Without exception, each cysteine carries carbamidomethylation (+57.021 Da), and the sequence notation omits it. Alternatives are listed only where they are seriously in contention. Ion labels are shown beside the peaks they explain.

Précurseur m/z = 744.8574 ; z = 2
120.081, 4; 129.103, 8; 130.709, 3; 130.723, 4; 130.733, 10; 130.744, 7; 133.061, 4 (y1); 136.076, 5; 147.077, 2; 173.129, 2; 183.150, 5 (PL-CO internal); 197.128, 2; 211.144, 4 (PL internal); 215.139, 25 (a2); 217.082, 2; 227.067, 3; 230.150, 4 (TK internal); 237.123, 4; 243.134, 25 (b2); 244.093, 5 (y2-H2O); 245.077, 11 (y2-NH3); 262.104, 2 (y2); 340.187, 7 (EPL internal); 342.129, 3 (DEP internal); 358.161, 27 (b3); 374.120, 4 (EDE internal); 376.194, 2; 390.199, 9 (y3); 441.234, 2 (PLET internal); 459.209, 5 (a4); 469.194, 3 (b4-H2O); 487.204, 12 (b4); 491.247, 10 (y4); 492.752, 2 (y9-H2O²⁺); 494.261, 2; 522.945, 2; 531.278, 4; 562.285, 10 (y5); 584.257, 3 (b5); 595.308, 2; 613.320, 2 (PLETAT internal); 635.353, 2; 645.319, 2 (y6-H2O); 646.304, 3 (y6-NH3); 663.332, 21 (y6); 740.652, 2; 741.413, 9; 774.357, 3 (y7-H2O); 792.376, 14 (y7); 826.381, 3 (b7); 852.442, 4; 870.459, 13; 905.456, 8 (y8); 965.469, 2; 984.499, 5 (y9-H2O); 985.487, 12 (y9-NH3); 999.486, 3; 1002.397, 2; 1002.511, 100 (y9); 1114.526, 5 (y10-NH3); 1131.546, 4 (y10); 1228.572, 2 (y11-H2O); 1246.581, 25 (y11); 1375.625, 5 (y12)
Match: LEDEPLETATKEN (99%)
Modifications: none; Molecular formula: C62H101N15O27; Calculated monoisotopic mass: 1487.6991 Da; Precursor error: +0.7 ppm; Measured neutral mass: 1487.700 Da

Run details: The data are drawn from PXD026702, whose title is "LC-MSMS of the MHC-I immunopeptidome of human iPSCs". Species of origin: Homo sapiens. The study profiles MHC class I-presented peptides of human induced pluripotent stem cells to find pluripotency-associated peptides that could serve as shared tumor-specific antigens. Three iPSC lines were analysed either untreated or after interferon gamma treatment to raise MHC-I levels, each in two technical injections. Cell pellets lysed in detergent buffer, MHC-I complexes immunoprecipitated with W6/32 beads, acid-eluted, peptides desalted on C18 stage tips; nanoLC C18 (56 or 106 min gradient) on Q Exactive HF, positive mode, top-20 DDA. The analysis was done without digesting the sample with a protease. Instrument used: Q Exactive HF.